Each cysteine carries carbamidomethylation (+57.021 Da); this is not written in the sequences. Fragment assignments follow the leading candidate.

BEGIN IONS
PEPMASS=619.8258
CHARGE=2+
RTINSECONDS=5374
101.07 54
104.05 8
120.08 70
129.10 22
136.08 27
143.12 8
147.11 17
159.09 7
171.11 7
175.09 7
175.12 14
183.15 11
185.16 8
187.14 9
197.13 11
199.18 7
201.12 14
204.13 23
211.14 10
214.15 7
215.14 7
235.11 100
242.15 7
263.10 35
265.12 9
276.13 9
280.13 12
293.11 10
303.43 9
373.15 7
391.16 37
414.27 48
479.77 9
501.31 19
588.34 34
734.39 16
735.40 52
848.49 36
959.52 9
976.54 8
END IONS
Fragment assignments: 147.11: y1 +K | 204.13: y2 +G | 414.27: y4 +PL | 501.31: y5 +S | 588.34: y6 +S | 735.40: y7 +F | 848.49: y8 +L | 976.54: y9 +Q | 263.10: b2 +DF | 391.16: b3 +Q | 129.10: y1-H2O | 242.15: y5-H2O²⁺ | 959.52: y9-NH3 | 479.77: y9-H2O²⁺ | 373.15: b3-H2O | 235.11: a2 | 143.12: internal-LG-CO | 171.11: internal-LG | 183.15: internal-PL-CO | 211.14: internal-PL | 276.13: internal-FQ | 101.07: imm. Q | 120.08: imm. F
Possible identities: {"DFQLFSSPLGK": "99%"}
Molecular formula: C58H87N13O17
Theoretical neutral mass: 1237.6343 Da
Share of listed intensity explained: 78%
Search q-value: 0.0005
From protein: Serotransferrin (Tf, Q921I1)
Precursor neutral mass: 1237.637 Da
Stretches of unproven order: D1-F2, P8-L9

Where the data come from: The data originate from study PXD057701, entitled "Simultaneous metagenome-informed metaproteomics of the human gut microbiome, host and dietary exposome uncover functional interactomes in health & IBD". The study's record names Homo sapiens and Mus musculus. Metagenome-informed metaproteomics of stool and mucosa was used to profile host, dietary and microbial proteins together in mice and humans under colonization, diet changes, antibiotic perturbation and inflammation. These runs are mouse stool samples taken at different days of an antibiotic (ampicillin) perturbation. Proteins were digested with trypsin. For these spectra the fragmentation method was HCD.